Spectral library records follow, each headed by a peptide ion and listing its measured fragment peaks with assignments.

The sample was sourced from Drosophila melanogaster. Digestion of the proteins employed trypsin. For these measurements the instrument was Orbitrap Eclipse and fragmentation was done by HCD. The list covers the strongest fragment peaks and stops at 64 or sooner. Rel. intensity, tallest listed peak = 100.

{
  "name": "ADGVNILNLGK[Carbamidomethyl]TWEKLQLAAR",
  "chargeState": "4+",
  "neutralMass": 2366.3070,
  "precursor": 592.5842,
  "msms": [[159.076, 12, "a2+"], [159.092, 5, "imm(W)"], [173.128, 7], [175.119, 11, "y1+"], [183.113, 7], [185.128, 6, "internal LA"], [187.071, 18, "b2+"], [187.144, 10], [199.180, 7], [200.139, 47, "internal NI-CO"], [201.123, 6], [215.139, 7], [221.084, 7], [226.118, 16], [228.134, 29, "internal NI"], [239.095, 10], [242.150, 7, "internal LQ"], [244.093, 24, "b3+"], [271.141, 14, "internal GVN"], [279.146, 7], [285.010, 16], [297.156, 29], [299.062, 12], [315.167, 11], [317.193, 8, "y3+"], [341.218, 9, "internal NIL"], [345.224, 7], [355.070, 100], [427.724, 8], [430.277, 13, "y4+"], [558.334, 20, "y5+"], [569.314, 15], [600.016, 15, "y15+++"], [608.347, 7, "y10++"], [667.796, 7], [667.996, 5], [671.419, 17, "y6+"], [675.725, 6, "y17+++"], [688.206, 5], [698.390, 6], [700.357, 15], [729.414, 36, "y12++"], [785.956, 27, "y13++"], [799.513, 13, "y7+"], [813.439, 11], [826.450, 5], [834.466, 10, "y14-NH3++"], [842.976, 48, "y14++"], [848.464, 8], [854.440, 6], [891.010, 8, "y15-NH3++"], [899.518, 59, "y15++"], [905.008, 14], [912.507, 6], [928.554, 11, "y8+"], [941.513, 6], [956.562, 8], [967.524, 6, "b10+"], [983.554, 6], [1013.081, 6, "y17++"], [1013.581, 9, "y17++ 13C"], [1098.603, 7], [1114.633, 11, "y9+"], [1215.681, 18, "y10+"]]
}
Probability: 90%